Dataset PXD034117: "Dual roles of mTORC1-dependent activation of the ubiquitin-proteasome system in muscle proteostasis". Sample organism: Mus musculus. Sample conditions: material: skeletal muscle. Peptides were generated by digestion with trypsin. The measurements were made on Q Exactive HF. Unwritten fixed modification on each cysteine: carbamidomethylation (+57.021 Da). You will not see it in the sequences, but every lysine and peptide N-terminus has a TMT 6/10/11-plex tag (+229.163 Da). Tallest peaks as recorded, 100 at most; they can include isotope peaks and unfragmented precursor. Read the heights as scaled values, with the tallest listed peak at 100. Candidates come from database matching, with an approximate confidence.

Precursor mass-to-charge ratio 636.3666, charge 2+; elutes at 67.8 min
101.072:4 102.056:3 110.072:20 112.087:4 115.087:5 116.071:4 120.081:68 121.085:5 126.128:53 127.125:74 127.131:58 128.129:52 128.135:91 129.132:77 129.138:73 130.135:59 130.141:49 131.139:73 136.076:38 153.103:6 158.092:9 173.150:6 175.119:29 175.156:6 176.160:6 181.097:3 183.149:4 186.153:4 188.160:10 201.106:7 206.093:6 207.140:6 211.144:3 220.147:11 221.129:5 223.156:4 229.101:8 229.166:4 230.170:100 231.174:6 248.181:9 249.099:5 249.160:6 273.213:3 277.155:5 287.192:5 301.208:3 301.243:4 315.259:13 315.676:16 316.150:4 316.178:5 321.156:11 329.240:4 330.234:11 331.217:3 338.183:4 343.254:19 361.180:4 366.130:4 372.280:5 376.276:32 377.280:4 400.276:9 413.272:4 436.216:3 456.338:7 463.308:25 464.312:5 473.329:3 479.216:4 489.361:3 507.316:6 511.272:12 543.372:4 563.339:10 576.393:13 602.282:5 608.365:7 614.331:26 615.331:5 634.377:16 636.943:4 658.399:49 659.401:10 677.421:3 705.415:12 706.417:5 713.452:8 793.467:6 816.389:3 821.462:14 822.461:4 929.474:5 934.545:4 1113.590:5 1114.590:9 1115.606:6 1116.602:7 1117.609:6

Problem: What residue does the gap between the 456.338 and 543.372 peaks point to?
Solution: The spacing comes out at 87.034. That corresponds to serine (S), residue mass 87.032.

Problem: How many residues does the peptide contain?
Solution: A total of 8 residues.

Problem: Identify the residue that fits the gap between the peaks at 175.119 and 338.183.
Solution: The spacing comes out at 163.064. That corresponds to tyrosine (Y), residue mass 163.063.

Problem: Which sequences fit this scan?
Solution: LLSDYLYR (prob. 0.99)

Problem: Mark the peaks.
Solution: 112.087 R-NH3 immonium, 126.128 tag reporter, 127.125 tag reporter, 127.131 tag reporter, 128.129 tag reporter, 128.135 tag reporter, 129.132 tag reporter, 129.138 tag reporter, 130.135 tag reporter, 130.141 tag reporter, 131.139 tag reporter, 136.076 Y immonium, 158.092 y1-NH3, 175.119 y1, 230.170 tag ion, 231.174 tag ion 13C, 315.259 a1, 316.150 internal-LSD, 321.156 y2-NH3, 338.183 y2, 343.254 b1, 366.130 internal-SDY, 456.338 b2, 479.216 internal-LSDY, 543.372 b3, 614.331 y4, 615.331 y4 13C, 658.399 b4, 659.401 b4 13C, 793.467 a5, 816.389 y6, 821.462 b5, 822.461 b5 13C, 929.474 y7, 934.545 b6

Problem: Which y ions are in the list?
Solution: y1, y2, y4, y6 and y7.

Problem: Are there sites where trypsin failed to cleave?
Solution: No missed cleavages.